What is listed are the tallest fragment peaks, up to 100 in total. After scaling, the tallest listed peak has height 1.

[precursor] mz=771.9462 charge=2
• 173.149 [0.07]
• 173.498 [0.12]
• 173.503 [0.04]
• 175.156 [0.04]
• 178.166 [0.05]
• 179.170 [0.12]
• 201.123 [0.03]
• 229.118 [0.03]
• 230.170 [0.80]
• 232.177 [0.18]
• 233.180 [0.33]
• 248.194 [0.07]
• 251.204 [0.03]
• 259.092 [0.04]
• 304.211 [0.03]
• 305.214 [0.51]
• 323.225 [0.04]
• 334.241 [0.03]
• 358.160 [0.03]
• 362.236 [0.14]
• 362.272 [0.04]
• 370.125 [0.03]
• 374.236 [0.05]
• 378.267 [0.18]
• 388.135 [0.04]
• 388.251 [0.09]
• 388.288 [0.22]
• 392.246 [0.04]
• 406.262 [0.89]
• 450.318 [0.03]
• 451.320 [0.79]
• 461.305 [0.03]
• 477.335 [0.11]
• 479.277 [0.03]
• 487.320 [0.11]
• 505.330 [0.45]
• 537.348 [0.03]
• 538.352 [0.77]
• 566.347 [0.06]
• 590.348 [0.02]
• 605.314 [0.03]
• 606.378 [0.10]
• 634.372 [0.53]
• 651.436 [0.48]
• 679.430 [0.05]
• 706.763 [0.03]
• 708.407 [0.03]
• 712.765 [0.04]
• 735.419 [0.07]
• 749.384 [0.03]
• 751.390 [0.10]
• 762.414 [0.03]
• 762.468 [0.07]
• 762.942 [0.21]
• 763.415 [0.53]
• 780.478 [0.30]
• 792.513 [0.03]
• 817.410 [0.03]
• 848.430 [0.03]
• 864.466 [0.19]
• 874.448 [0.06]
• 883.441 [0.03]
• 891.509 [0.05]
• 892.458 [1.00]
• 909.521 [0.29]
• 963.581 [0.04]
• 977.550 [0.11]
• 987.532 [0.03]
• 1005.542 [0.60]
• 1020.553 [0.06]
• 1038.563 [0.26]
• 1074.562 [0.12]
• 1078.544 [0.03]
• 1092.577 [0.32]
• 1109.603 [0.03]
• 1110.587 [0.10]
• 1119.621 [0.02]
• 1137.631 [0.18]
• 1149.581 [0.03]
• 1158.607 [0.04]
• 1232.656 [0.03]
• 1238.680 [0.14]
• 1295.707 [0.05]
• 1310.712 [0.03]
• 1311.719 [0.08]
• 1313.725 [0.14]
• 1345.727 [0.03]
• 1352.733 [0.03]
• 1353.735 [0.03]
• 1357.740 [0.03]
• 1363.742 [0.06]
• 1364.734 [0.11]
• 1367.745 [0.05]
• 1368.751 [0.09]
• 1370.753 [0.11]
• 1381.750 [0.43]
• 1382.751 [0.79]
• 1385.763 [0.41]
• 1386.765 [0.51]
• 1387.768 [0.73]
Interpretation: (+304.21)-TVEEELSK(+304.21)
P(correct): 99%
Mods: a TMTpro tag on the N-terminus and a TMTpro tag on K8; Theoretical neutral mass: 1541.8798 Da; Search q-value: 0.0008; From protein: Protein phosphatase inhibitor 2 (Ppp1r2, P50411); Residues: 35-42; Measured neutral mass: 1541.878 Da; Order not shown by the fragments: none
Assigned peaks: 201.123 is LS internal, 229.118 is VE internal, 259.092 is EE internal, 305.214 is intact tag, 358.160 is VEE internal, 370.125 is EEE-H2O internal, 378.267 is a1, 388.135 is EEE internal, 406.262 is b1, 451.320 is y1, 477.335 is a2, 487.320 is b2-H2O, 505.330 is b2, 538.352 is y2, 606.378 is a3, 634.372 is b3, 651.436 is y3, 735.419 is a4, 762.468 is y4-H2O, 762.942 is precursor-H2O^2, 763.415 is b4, 780.478 is y4, 864.466 is a5, 874.448 is b5-H2O, 891.509 is y5-H2O, 892.458 is b5, 909.521 is y5, 977.550 is a6, 987.532 is b6-H2O, 1005.542 is b6, 1020.553 is y6-H2O, 1038.563 is y6, 1074.562 is b7-H2O, 1092.577 is b7, 1119.621 is y7-H2O, 1137.631 is y7

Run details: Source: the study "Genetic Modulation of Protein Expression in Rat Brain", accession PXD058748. The sample analysed here came from Rattus norvegicus. The sample: material: whole brain. The enzyme used for digestion was trypsin. Recorded with HCD fragmentation (instrument: Orbitrap Fusion).